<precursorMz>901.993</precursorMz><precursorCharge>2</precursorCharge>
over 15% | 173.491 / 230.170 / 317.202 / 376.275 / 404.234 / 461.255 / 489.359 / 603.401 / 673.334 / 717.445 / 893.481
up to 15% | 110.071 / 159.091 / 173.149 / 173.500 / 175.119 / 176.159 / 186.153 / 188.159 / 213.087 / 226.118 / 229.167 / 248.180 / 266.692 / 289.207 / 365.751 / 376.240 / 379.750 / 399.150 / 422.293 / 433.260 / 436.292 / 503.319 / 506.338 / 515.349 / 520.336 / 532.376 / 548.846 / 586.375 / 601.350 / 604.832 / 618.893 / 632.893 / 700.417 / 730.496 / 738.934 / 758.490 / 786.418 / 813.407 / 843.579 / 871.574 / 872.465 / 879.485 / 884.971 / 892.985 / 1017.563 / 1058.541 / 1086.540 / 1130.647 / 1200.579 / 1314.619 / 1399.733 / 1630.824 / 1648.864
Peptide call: [TMT6plex]-SSGPDLNWNNLK[TMT6plex]
Confidence: almost certain
Chemical formula: C74[13C]8H129N19[15N]2O24
Matched intensity: 64%
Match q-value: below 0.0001
Measured neutral mass: 1801.971 Da
Stretches of unproven order: P4-D5, N7-W8
Fragment matches: y1 at 376.275, y2 at 489.359, y3 at 603.401, y4 at 717.445, y6 at 1017.563, y7 at 1130.647, b1 at 317.202, b2 at 404.234, b3 at 461.255, b5 at 673.334, b6 at 786.418, b8 at 1086.540, b9 at 1200.579, b10 at 1314.619, y3-17 at 586.375, y4-17 at 700.417, a1 at 289.207, a2 at 376.240, a3 at 433.260, a8 at 1058.541, parent-18^2 at 892.985, parent-17^2 at 893.481, int(PD) at 213.087, imm(W) at 159.091, intact tag at 230.170

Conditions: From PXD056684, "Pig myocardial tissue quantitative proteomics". Taxonomy: Sus scrofa domesticus. The sample: strain: Large White; material: myocardial tissue. Proteolytic enzyme: trypsin. Spectra were recorded on Orbitrap Fusion using HCD fragmentation.